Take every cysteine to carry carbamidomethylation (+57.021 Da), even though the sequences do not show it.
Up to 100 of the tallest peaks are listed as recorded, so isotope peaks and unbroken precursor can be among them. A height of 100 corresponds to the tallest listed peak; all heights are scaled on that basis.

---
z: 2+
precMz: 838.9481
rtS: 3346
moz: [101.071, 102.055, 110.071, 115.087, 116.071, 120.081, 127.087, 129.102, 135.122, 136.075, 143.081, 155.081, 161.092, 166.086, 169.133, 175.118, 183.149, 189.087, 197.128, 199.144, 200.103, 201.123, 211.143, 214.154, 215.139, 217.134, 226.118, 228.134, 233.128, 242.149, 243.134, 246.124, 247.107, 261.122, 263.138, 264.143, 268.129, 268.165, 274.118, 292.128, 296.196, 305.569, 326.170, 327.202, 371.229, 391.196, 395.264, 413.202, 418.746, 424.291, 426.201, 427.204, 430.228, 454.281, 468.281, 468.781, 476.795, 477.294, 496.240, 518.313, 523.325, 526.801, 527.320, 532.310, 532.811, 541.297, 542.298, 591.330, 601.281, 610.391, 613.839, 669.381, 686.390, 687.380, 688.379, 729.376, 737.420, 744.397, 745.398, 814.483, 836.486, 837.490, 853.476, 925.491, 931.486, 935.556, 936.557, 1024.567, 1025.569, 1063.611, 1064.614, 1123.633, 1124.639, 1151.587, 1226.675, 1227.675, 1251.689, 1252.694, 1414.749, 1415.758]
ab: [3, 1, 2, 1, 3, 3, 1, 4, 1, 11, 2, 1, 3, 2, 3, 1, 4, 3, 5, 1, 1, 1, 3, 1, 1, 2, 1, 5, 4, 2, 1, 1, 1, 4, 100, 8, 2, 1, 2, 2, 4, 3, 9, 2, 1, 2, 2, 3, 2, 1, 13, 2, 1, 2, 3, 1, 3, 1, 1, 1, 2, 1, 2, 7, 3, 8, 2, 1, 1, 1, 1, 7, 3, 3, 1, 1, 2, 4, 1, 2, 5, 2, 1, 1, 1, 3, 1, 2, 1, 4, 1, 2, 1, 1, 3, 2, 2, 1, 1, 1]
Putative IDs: {"STPLDSKPVVVQYPF": "very strong"}
PTMs: none | Mass error: -0.3 ppm | Cleavages seen: 9 of 14 | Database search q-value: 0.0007 | Source protein: Titin (Ttn, A2ASS6) | Location: 26277-26291 | Neutral mass: 1675.882 Da | Peptide ends: one end was not made by the enzyme | Residues the ladder does not order: S1-T2, P3-S6, P8-V9
Peak annotations: immonium Q (101.07), immonium F (120.08), immonium Y (136.08), a2 (161.09), y1 (166.09), internal-PV-CO (169.13), internal-PL-CO (183.15), b2 (189.09), internal-PV (197.13), internal-VV (199.14), internal-PL (211.14), internal-VQ (228.13), internal-YP-CO (233.13), internal-YP (261.12), y2 (263.14), y2 M+1 (264.14), b3-H2O (268.13), internal-QY (292.13), internal-PVV (296.20), internal-PLD (326.17), internal-VVQ (327.20), internal-VQY (391.20), internal-PVVV (395.26), internal-PLDS (413.20), internal-KPVV (424.29), y3 (426.20), y3 M+1 (427.20), b5-H2O (496.24), internal-PVVVQ (523.33), internal-PLDSK (541.30), internal-PLDSK M+1 (542.30), b6 (601.28), internal-PVVVQY (686.39), y12-H2O 2+ (687.38), b7 (729.38), b9 (925.49), y8-NH3 (931.49), b10 (1024.57), b10 M+1 (1025.57), b11 (1123.63), b11 M+1 (1124.64), b12 (1251.69), b12 M+1 (1252.69), b13 (1414.75), b13 M+1 (1415.76)

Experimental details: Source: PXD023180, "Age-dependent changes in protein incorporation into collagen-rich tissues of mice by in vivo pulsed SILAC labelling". Species: Mus musculus. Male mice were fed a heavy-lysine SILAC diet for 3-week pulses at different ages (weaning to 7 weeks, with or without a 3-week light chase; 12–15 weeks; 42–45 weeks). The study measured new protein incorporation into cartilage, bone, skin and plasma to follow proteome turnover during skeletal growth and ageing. The sample: treatment: pulsed SILAC heavy lysine diet. The proteins had been digested by trypsin. MS/MS fragmentation: HCD.